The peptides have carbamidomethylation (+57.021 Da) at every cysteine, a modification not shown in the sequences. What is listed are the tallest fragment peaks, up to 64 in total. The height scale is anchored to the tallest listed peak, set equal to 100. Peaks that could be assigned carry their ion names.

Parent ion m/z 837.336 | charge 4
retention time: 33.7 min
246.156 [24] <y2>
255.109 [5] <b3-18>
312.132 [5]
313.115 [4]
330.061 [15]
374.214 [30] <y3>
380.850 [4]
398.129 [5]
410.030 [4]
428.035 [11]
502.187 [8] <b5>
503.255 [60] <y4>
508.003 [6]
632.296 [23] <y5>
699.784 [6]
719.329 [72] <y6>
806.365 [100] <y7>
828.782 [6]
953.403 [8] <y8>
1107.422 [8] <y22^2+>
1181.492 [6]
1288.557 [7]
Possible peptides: {"NASNDGSEGGMLNGTGTGMDANGNGNM[+15.9949]SSEEQAR": 0.20, "NASNDQSGEGM[+15.9949]LGAGTGMDANGNGGNM[+15.9949]SSEEQAR": 0.20, "NASNDGSEGGMLNSAGTGMDANGNGNM[+15.9949]SSEEQAR": 0.20, "NASNDQSGEGMLGAGTGM[+15.9949]DANGNGGNM[+15.9949]SSEEQAR": 0.20}
Measured neutral mass: 3345.315 Da

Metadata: Protein digestion was performed with trypsin.